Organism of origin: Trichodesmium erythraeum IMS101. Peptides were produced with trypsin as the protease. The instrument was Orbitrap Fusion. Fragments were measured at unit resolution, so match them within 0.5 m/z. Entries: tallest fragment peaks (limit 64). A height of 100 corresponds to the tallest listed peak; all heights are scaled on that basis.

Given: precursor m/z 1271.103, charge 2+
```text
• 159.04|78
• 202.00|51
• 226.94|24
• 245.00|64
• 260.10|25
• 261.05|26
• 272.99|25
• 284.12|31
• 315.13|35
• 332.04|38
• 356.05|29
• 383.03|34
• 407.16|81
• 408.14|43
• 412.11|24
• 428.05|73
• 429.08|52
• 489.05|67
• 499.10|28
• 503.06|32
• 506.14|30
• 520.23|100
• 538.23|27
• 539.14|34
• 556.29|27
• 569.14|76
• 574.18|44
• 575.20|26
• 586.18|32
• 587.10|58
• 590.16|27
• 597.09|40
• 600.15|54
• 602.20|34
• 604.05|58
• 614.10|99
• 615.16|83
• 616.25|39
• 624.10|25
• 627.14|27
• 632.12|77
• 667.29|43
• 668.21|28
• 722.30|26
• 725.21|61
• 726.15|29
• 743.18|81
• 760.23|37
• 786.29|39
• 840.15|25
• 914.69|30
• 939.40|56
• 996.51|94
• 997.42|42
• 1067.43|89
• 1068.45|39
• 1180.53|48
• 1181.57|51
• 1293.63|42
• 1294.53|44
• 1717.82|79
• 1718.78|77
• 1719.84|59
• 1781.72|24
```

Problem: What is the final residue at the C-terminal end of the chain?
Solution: Lysine (K)

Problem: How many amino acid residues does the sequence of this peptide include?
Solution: Residue count: 22.

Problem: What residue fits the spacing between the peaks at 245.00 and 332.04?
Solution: The residue mass of serine (S) is 87.03, which matches the gap of 87.04.

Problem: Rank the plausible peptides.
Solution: EDSNWQPM(+15.99)EDLLAGSNAFLFLK (confidence 99%)

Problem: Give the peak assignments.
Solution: 520.23 (y4), 614.10 (b5-H2O), 996.51 (y9), 1067.43 (y10), 743.18 (b6-NH3), 407.16 (y3), 159.04 (imm(W)), 632.12 (b5), 428.05 (b4-H2O), 245.00 (b2), 939.40 (y8), 1180.53 (y11), 667.29 (y5), 997.42 (y9 M+1), 1293.63 (y12), 1068.45 (y10 M+1), 332.04 (b3), 760.23 (b6), 840.15 (b7-NH3), 260.10 (y2), 226.94 (b2-H2O), 1781.72 (y16)

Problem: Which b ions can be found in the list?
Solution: b2, b3, b5 and b6.

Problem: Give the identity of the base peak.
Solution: At m/z 520.23: y4, corresponding to the last 4 residues (LFLK), charge 1+.

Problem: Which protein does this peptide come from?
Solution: Large ribosomal subunit protein uL10 (rplJ, Q119S8), residues 66 to 87.

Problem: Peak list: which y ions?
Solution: y2, y3, y4, y5, y8, y9, y10, y11, y12 and y16.